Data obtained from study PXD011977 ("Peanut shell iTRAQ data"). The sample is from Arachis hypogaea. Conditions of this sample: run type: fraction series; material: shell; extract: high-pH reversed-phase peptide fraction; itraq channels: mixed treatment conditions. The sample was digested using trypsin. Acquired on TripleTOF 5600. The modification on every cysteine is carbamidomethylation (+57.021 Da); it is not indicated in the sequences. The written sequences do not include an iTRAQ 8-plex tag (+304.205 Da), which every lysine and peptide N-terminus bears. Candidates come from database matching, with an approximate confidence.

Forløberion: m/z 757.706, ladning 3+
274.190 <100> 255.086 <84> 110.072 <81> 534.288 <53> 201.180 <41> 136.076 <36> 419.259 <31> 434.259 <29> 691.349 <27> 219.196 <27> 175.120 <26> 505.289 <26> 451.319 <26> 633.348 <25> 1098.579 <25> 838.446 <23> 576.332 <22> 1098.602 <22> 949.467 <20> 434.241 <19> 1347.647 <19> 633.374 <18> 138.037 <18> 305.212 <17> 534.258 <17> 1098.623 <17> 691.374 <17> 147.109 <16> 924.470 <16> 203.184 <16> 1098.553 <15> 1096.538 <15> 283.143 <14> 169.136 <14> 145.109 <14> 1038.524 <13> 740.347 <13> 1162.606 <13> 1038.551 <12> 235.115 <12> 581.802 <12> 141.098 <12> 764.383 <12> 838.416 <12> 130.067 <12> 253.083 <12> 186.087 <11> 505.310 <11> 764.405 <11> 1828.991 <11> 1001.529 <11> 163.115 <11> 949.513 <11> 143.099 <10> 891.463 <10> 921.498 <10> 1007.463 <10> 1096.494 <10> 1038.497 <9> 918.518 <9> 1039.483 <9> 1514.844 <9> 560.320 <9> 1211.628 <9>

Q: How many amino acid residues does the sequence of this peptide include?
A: A total of 17 residues.

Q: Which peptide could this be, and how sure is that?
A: NDVMGQFHNALYMGDVR [confident]

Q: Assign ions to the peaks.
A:
  110.07 imm. H
  136.08 imm. Y
  175.12 y1
  274.19 y2
  305.21 whole tag
  419.26 b1
  534.29 b2
  633.35 b3
  740.35 y6
  764.38 b4
  924.47 y8
  949.47 b6
  1038.50 y9
  1096.54 b7
  1347.65 b9

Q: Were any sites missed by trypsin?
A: None were missed.

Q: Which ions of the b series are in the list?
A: b1, b2, b3, b4, b6, b7 and b9.

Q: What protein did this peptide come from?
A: Coatomer subunit alpha (Ahy_A08g040049, A0A445BY27), residues 730 to 746 (not unique: other genes encoding it, 2).